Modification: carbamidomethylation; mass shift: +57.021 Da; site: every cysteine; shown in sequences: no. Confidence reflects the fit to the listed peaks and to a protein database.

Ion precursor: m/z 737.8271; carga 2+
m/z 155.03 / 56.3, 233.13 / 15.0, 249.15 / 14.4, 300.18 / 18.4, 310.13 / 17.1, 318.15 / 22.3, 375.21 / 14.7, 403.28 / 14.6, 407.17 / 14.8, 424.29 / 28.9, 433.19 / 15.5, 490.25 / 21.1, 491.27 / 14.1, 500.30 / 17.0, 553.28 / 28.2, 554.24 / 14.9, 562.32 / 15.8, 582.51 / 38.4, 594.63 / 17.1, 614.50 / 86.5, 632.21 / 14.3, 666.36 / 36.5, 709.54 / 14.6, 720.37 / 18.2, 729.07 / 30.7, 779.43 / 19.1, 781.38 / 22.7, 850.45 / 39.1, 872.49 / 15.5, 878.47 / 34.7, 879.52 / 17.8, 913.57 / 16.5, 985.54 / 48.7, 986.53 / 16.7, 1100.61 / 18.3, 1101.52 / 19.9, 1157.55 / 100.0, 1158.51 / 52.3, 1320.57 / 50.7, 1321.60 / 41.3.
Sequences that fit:
1) GPYGN[+0.9840]GFDIENYK (99%)
Precursor error: -1.1 ppm
Intensity explained: 59%
Bond coverage: 10 of 12
Residues the ladder does not order: G6-F7, Y12-K13
Peak labels: 155.03 -> b2; 300.18 -> b3-H2O; 310.13 -> y2; 318.15 -> b3; 375.21 -> b4; 407.17 -> y3-NH3; 424.29 -> y3; 490.25 -> b5; 553.28 -> y4; 666.36 -> y5; 709.54 -> y12++; 729.07 -> precursor-H2O++; 781.38 -> y6; 985.54 -> y8; 986.53 -> y8 isotope; 1100.61 -> y9; 1157.55 -> y10; 1158.51 -> y10 isotope; 1320.57 -> y11; 1321.60 -> y11 isotope

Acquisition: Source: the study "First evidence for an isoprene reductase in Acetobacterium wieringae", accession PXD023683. Conditions of this sample: organism: enrichment culture (Acetobacterium wieringae and Comamonas sp.); material: cells; medium: H2/bicarbonate minimal medium; treatment: isoprene; time: 10 days. enzyme=trypsin. Mass spectrometer: Orbitrap Fusion Lumos. Fragmentation method: HCD. Expect fragment mass errors of up to 0.5 m/z.